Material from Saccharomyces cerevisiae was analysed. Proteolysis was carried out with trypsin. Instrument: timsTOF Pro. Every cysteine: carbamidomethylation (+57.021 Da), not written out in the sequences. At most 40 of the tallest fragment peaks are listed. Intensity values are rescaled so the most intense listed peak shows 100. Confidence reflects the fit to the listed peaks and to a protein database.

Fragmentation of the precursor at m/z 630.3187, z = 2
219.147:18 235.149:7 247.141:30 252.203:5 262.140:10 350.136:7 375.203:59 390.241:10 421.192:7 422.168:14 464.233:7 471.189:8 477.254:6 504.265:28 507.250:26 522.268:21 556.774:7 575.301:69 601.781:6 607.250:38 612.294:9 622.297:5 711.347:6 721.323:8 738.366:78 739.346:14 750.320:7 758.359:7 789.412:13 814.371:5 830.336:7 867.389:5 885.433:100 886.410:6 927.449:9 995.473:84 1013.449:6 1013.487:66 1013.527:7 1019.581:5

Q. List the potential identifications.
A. FVQFYADLEK
Chance of being right: 99%
Not ruled out: n/a

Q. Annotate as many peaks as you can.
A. 219.147 is a2 | 247.141 is b2 | 350.136 is internal-YAD | 375.203 is b3 | 504.265 is y4 | 507.250 is y8^2+ | 522.268 is b4 | 556.774 is y9^2+ | 575.301 is y5 | 738.366 is y6 | 739.346 is b6-NH3 | 885.433 is y7 | 995.473 is y8-H2O | 1013.487 is y8

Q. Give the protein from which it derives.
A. Endopolyphosphatase (PPN1, Q04119), residues 596 to 605.

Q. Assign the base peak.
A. The signal at m/z 885.433 is annotated y7: the last 7 residues (FYADLEK), charge 1+.